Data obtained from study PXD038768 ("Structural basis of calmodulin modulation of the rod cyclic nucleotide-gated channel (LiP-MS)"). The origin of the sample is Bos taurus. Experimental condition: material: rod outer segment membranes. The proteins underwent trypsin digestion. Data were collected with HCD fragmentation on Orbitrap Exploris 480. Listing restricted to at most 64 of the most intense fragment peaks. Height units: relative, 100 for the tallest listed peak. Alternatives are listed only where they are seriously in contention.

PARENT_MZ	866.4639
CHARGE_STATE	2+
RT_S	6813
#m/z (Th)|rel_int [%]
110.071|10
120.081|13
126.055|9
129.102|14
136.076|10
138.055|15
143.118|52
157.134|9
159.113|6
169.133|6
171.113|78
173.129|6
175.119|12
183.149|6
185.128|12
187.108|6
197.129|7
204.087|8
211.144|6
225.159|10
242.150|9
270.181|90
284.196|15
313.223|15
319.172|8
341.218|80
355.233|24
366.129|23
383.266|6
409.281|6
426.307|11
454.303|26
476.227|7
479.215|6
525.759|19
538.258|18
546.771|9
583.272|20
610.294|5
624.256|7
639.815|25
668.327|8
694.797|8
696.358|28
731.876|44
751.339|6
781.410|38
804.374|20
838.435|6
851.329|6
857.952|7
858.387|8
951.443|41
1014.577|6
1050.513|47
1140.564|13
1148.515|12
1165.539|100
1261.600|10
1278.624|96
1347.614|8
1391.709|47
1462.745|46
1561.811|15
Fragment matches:
- y1, 175.119
- y3, 319.172
- y5, 610.294
- y6, 804.374
- y7, 951.443
- y7^2+, 476.227
- y8, 1050.513
- y8^2+, 525.759
- y9, 1165.539
- y9^2+, 583.272
- y10, 1278.624
- y10^2+, 639.815
- y11, 1391.709
- y11^2+, 696.358
- y12, 1462.745
- y12^2+, 731.876
- y13, 1561.811
- y13^2+, 781.410
- b2, 171.113
- b3, 270.181
- b4, 341.218
- b5, 454.303
- y9-NH3, 1148.515
- y10-NH3, 1261.600
- a2, 143.118
- a4, 313.223
- a5, 426.307
- prec-NH3^2+, 857.952
- internal-AL-CO, 157.134
- internal-AL, 185.128
- internal-VAL, 284.196
- internal-VVAL, 383.266
- Imm-H, 110.071
- Imm-F, 120.081
- Imm-Y, 136.076
Peptide: AVVALIDVFH[Carbamidomethyl]QYSGR
Chance of being right: 0.90
Formula: C79H122N22O22 | Calculated mass: 1730.9104 Da | Precursor error: +1.6 ppm | Cleavages seen: 11 of 14 | Neutral mass: 1730.913 Da | Order taken from the database: A1-V2, Q11-Y12, S13-G14